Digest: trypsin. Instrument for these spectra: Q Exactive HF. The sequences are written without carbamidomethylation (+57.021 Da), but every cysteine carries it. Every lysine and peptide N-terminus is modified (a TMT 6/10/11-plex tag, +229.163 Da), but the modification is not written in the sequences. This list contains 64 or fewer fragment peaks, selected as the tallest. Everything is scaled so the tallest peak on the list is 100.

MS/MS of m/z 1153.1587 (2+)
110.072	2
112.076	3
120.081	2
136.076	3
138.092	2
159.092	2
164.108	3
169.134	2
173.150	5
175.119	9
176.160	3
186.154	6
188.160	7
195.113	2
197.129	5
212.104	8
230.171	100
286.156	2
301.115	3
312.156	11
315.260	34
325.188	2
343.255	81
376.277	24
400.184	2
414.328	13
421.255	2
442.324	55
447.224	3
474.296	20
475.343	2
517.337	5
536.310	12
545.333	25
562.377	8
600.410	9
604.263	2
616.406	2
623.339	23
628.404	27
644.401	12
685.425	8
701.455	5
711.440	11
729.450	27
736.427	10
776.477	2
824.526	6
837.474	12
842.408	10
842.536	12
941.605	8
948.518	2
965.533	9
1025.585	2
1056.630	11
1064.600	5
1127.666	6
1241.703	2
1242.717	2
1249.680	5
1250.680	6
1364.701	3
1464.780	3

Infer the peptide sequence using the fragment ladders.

The 2+ precursor ion, m/z 1153.1587, has neutral mass 2304.303 Da.

With water plus a proton (19.018) as the starting point, the y ladder from the C-terminus reads:
y1 376.277: +357.259 = K(+229.16)
y2 536.310: +160.033 = C(+57.02)
y3 623.339: +87.029 = S
y4 736.427: +113.088 = L/I
y5 837.474: +101.047 = T
y6 965.533: +128.059 = Q
y7 1064.600: +99.067 = V
y9 1249.680: +185.080 = a gap consistent with A + N, or G + Q
y10 1364.701: +115.021 = D
Last y -> MH+ (whole peptide): 940.61 = a gap, not read here

The b series is read from the N-terminus and starts from a proton (1.007):
b1 343.255: +342.248 = L/I with the terminal +229.16
b2 442.324: +99.069 = V
b3 628.404: +186.080 = W
b4 729.450: +101.046 = T
b5 842.536: +113.086 = L/I
b6 941.605: +99.069 = V
b7 1056.630: +115.025 = D
b8 1127.666: +71.036 = A
b9 1241.703: +114.037 = N

Record: peptide LVWTLVDANVQTLSCK, matched; mass 2304.292 Da, calculated. Telling L from I takes more than these masses.

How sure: near certain, 99%
Assigned peaks:
cleaved tag 230.171
b1 343.255
b2 442.324
a1 315.260
b3 628.404
b4 729.450
y1 376.277
y3 623.339
a2 414.328
b5 842.536
y2 536.310
y5 837.474
b7 1056.630
b4-18 711.440
y4 736.427
y6 965.533
a3 600.410
b6 941.605
y9+i 1250.680
b8 1127.666
b5-18 824.526
a4 701.455
y9 1249.680
y7 1064.600
DAN internal 301.115
y10 1364.701
b9+i 1242.717
VDAN internal 400.184
VW internal 286.156
imm(W) 159.092
b9 1241.703